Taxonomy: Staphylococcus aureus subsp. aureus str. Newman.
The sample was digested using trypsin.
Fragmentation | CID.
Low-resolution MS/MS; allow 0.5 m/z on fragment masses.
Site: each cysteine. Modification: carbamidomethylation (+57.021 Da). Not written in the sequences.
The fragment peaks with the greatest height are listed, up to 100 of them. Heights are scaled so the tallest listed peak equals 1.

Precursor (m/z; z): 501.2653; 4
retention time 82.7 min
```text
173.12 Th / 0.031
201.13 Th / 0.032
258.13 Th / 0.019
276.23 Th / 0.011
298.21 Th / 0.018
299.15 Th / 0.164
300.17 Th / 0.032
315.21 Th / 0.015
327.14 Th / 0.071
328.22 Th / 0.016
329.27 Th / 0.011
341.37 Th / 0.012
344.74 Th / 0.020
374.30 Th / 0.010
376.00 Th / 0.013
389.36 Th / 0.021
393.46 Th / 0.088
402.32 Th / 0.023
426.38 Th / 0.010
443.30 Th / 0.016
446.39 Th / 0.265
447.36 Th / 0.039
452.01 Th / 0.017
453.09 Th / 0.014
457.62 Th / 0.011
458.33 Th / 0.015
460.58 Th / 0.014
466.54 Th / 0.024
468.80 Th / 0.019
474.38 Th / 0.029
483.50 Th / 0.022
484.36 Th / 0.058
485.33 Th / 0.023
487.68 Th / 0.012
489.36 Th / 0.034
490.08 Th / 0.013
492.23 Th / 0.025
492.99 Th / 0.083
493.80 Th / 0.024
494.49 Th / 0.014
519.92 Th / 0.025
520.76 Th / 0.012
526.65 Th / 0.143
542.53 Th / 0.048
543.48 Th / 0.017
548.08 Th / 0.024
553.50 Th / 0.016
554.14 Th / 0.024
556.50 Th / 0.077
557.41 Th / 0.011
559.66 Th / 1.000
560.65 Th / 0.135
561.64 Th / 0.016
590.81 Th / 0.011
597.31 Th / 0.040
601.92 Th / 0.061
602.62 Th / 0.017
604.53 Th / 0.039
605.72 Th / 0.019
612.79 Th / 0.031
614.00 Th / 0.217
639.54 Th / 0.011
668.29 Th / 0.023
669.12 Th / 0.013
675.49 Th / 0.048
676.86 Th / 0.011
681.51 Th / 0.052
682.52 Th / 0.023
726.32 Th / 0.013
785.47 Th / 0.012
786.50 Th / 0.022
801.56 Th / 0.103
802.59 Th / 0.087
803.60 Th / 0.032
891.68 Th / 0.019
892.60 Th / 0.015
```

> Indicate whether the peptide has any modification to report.
No modifications to list.

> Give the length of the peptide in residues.
A total of 17 residues.

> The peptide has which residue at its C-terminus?
K, that is, lysine.

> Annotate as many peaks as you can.
446.39 (y9++) | 519.92 (y10++ +F) | 612.79 (y11++ +W) | 526.65 (y14+++ +SHQ) | 559.66 (y15+++ +V) | 614.00 (y16+++ +Y) | 327.14 (b2 +YY) | 556.50 (b8++) | 299.15 (a2 or y3-H2O)

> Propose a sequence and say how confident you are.
YYVSHQWFPLGAVHGLK
Probability: 99%
Runners-up: n/a

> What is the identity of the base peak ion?
m/z 559.66 represents y15+++, namely the last 15 residues (VSHQWFPLGAVHGLK), charge 3+.

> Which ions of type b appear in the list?
b2 and b8.

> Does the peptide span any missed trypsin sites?
Count: 0.

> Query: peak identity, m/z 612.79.
The peak at m/z 612.79 is assigned to y11++, which represents the last 11 residues (WFPLGAVHGLK), charge 2+.